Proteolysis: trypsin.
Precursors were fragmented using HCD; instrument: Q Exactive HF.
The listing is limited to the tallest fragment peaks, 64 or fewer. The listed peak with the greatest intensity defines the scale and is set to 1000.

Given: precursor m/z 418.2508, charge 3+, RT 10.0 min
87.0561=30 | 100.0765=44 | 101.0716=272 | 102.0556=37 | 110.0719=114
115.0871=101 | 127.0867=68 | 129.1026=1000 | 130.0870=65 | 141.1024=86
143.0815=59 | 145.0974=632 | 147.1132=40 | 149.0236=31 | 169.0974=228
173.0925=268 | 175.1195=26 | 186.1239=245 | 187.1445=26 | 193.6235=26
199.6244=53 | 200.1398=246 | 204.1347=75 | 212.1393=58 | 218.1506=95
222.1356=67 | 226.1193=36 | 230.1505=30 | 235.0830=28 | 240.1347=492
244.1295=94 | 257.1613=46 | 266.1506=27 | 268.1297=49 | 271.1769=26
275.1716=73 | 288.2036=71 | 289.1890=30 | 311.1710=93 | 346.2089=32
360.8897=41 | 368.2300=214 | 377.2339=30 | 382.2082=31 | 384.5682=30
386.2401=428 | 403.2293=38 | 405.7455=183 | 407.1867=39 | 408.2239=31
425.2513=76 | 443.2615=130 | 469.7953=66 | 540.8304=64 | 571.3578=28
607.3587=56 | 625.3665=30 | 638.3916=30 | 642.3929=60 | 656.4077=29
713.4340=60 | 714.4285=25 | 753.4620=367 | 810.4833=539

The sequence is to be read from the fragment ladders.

Charge 3+ and m/z 418.2508 put the neutral mass of the precursor at 1251.731 Da.

y ions in order from the C-terminus, measured from water plus a proton (19.018):
y1 147.1132: +128.0954 = K
y2 218.1506: +71.0374 = A
y3 289.1890: +71.0384 = A
y4 386.2401: +97.0511 = P
y5 571.3578: +185.1177 = K(+57.02)
y6 642.3929: +71.0351 = A
y7 713.4340: +71.0411 = A
y8 810.4833: +97.0493 = P
Between the last y ion and the whole peptide (MH+): 442.25 = an unresolved gap

In the b series, reading runs from the N-terminus and begins at a proton (1.007):
b2 173.0925: +172.0852 = tentatively A + T, order unknown
b3 244.1295: +71.0370 = A
b5 443.2615: +199.1320 = tentatively A + K, order unknown

From these steps alone: [172.0852]A[199.1320]PAAK[Carbamidomethyl]PAAK.

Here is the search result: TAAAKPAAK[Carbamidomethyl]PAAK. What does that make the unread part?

- TA: calculated 172.085, observed 172.0852
- AK: calculated 199.132, observed 199.1320
The whole peptide comes to 1251.730 Da, against 1251.731 measured.

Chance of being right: 90%
Peak assignments: {"y1": 147.1132, "y2": 218.1506, "y3": 289.1890, "y3++": 145.0974, "y4": 386.2401, "y4++": 193.6235, "y5": 571.3578, "y6": 642.3929, "y7": 713.4340, "y8": 810.4833, "y8++": 405.7455, "y9++": 469.7953, "y11++": 540.8304, "y11+++": 360.8897, "y12+++": 384.5682, "b2": 173.0925, "b3": 244.1295, "b5": 443.2615, "b5++": 222.1356, "y1-H2O": 129.1026, "y1-NH3": 130.0870, "y2-H2O": 200.1398, "y3-H2O": 271.1769, "y4-H2O": 368.2300, "y6-NH3": 625.3665, "b3-H2O": 226.1193, "b5-H2O": 425.2513, "int PAA": 240.1347}